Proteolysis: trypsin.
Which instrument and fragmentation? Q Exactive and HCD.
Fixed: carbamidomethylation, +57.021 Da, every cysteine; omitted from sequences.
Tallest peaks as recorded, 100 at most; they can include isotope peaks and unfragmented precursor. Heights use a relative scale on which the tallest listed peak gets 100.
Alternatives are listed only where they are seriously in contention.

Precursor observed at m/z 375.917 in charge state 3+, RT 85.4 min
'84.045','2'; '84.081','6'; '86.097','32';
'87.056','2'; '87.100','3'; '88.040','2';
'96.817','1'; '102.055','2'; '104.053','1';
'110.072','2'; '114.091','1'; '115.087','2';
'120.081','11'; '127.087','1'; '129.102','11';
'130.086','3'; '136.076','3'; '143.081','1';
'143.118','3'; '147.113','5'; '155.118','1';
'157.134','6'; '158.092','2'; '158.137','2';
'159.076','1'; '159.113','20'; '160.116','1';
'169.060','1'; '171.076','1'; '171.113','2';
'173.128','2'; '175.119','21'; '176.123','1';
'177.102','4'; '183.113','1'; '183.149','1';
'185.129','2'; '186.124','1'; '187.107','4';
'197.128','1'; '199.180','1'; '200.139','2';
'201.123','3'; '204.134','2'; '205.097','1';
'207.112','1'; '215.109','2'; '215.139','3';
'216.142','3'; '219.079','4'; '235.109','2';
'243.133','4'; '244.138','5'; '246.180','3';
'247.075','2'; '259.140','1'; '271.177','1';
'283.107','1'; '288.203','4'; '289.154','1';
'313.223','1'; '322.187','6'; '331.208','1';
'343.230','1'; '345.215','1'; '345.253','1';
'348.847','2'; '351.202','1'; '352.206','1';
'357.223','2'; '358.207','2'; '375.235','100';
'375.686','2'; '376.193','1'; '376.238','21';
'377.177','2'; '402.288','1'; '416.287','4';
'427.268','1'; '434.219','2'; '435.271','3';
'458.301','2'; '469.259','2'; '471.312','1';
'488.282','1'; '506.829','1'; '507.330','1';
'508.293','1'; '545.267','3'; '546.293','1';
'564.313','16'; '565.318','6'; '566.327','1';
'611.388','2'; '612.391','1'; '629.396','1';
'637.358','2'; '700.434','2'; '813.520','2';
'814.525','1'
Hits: {"LAKLAGGVAVVK": "99%"}
Formula: C52H96N14O13
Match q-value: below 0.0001
Observed mass: 1124.729 Da
Order not shown by the fragments: none
Ions assigned: 86.097 [imm(L/I)] | 129.102 [y1-H2O] | 84.081 [imm(K-NH3)] | 157.134 [a2] | 147.113 [y1] | 416.287 [y4] | 130.086 [y1-NH3] | 246.180 [y2] | 87.100 [imm(L/I) isotope] | 813.520 [y9] | 173.128 [y3++] | 611.388 [b7] | 185.129 [b2] | 700.434 [y8] | 158.137 [a2 isotope] | 471.312 [y10++] | 612.391 [b7 isotope] | 629.396 [y7] | 814.525 [y9 isotope] | 313.223 [b3] | 507.330 [y11++ isotope] | 506.829 [y11++] | 345.253 [y3]